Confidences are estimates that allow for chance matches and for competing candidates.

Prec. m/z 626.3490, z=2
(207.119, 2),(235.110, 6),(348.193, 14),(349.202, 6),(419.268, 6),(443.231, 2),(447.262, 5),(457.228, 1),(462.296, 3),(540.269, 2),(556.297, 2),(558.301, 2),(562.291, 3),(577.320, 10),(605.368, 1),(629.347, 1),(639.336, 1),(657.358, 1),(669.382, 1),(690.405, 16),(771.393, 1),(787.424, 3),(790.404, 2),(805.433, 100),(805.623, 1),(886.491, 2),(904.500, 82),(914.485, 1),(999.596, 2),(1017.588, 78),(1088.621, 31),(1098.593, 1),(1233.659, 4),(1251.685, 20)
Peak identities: y4 (462.296) | y5 (577.320) | y6 (690.405) | y7 (805.433) | y8 (904.500) | y9 (1017.588) | y10 (1088.621) | b2 (235.110) | b3 (348.193) | b4 (447.262) | b5 (562.291) | b7 (790.404) | y7-H2O (787.424) | y8-H2O (886.491) | b6-H2O (657.358) | a4 (419.268) | precursor (1251.685) | int(DLDL) (457.228)
Top hit: YALVDLDLTTK
Chance of being right: 99%
Other contenders: -
PTMs: none
Elemental formula: C57H94N12O19
Calculated monoisotopic mass: 1250.6758 Da
Error: +6.1 ppm
Share of listed intensity explained: 92%
Bonds covered: 7 of 10
Protein match: Actin-depolymerizing factor (AM587_10014269, W2IRR1)
Location: 68-78
Species: Phytophthora nicotianae
Stretches of unproven order: L8-K11

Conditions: Species: Phytophthora nicotianae. Experimental condition: material: zoospore flagella membrane fraction; time: zoospore stage; medium: V8 liquid medium, then 2% water agar for 7 days, zoospores released in water; extract: membrane-enriched (Mem-PER), SDS-PAGE gel band in-gel tryptic digest. The enzyme used for digestion was trypsin. The peptides were measured on timsTOF Pro.